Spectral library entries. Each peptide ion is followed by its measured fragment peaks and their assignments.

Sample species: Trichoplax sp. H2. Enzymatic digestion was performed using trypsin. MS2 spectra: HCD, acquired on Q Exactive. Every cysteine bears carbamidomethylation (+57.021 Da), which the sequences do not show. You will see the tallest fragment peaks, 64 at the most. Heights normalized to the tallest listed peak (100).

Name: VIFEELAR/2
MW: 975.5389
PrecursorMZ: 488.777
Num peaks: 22
70.066 1
72.081 40 imm. V
84.933 2
86.097 70 imm. L/I
96.755 5
120.081 17 imm. F
136.075 1
175.119 7 y1
185.164 100 a2
213.159 25 b2
229.131 1 y2-NH3
233.164 4 int IF-CO
246.155 3 y2
249.123 6 int FE-CO
261.160 1 int IF
277.117 7 int FE
359.239 7 y3
382.696 1 y6++
406.161 3 int FEE
534.271 1
617.323 13 y5
764.391 47 y6
Posterior probability: 0.99

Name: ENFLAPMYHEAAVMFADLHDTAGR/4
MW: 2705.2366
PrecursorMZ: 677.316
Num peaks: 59
199.071 18
199.180 15
201.105 17 int PM-CO
201.123 9
209.056 9
226.082 56 b2-H2O
229.100 18 int PM
232.142 7 y2
233.164 41 int FL-CO
244.092 77 b2
251.148 9 int LH
261.160 17 int FL
262.115 7
267.111 9 int HE
301.128 10 int YH
328.129 30
328.658 70 y6++
345.155 52
373.150 100 b3-H2O
385.200 43 y7++
391.161 32 b3
404.225 63 y4
409.183 8 int HEAA
441.213 17
442.717 8 y8++
458.239 14
486.230 30 b4-H2O
487.227 10
507.786 7
519.253 65 y5
551.766 28 y10++
581.275 9
617.293 31 y11++
635.294 29 y17+++
639.293 12 y6-NH3
656.312 67 y6
672.083 10
679.305 8 b12-NH3++
694.354 9
711.325 95 y19+++
729.324 10
735.008 58 y20+++
737.852 10 y14++
769.390 38 y7
800.333 10
802.881 12
848.455 10
870.910 28 y16++
871.398 33
884.418 18 y8
899.406 13
952.432 15 y17++
955.456 30 y9
1030.447 11
1031.477 11
1066.987 10
1102.527 38 y10
1233.559 31 y11
1541.775 9
Posterior probability: 0.99

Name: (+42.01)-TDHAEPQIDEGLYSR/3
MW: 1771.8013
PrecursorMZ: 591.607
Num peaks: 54
84.045 20 imm. E-H2O
84.081 14
86.097 100 imm. L/I
93.877 3
96.758 21
101.071 14 imm. Q
102.055 7 imm. E
110.071 6 imm. H
115.087 7
120.081 16
129.066 4
129.102 25
130.086 4
136.076 62 imm. Y
136.097 3
143.117 7
147.113 12
173.128 7
175.119 16 y1
189.085 6
201.123 6
213.160 3
215.138 4
217.082 14
226.118 15
240.136 4
245.076 4
249.159 55
277.154 16
288.202 4
289.631 4
339.734 4
397.210 5
400.715 4
425.212 5 y3
430.271 5
454.224 5
467.183 4 b4
517.308 20
525.305 7
527.305 6
595.324 19 y5
596.227 23 b5
630.392 14
724.359 7 y6
780.586 4
821.340 7 b7
839.383 13 y7
842.466 22
892.626 4
906.475 8
1035.424 5
1083.866 5
1149.178 4
Posterior probability: 0.99